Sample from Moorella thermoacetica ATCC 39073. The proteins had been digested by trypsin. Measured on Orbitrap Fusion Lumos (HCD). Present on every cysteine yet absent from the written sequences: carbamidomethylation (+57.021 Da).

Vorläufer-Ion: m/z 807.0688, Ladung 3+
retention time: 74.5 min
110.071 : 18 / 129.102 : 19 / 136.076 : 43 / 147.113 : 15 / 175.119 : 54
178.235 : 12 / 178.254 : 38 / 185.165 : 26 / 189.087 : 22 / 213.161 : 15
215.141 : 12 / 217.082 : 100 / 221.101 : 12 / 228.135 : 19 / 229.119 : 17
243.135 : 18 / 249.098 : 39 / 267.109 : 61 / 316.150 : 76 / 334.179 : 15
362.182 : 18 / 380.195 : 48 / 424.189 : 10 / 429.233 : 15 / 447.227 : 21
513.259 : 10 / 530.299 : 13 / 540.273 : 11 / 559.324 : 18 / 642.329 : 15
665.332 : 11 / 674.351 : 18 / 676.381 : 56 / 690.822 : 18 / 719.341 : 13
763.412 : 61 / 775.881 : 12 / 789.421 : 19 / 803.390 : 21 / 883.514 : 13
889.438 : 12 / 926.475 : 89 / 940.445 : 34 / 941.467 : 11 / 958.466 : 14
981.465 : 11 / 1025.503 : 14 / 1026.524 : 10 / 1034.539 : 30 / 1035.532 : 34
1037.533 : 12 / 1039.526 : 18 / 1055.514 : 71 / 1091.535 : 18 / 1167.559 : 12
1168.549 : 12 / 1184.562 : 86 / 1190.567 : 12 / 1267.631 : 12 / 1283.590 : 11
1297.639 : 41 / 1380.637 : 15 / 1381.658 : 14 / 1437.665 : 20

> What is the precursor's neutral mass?
The value is 2418.185 Da, the product of (m/z − 1.00728) and 3.

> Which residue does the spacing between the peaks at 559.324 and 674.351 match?
Between the peaks lies a gap of 115.027, matching aspartate (D), for which the residue mass is 115.027.

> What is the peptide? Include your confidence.
EHIYVLNLGPDEVHEDEAALR
Confidence in the match: almost certain
Runners-up: none found

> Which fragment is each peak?
110.071 [imm(H)], 136.076 [imm(Y)], 175.119 [y1], 249.098 [b2-H2O], 267.109 [b2], 362.182 [b3-H2O], 380.195 [b3], 559.324 [y5], 642.329 [b5], 674.351 [y6], 690.822 [y12²⁺], 719.341 [y13²⁺], 775.881 [y14²⁺], 803.390 [y7], 889.438 [y16²⁺], 940.445 [y8], 1039.526 [y9], 1168.549 [y10], 1283.590 [y11], 1380.637 [y12], 1437.665 [y13]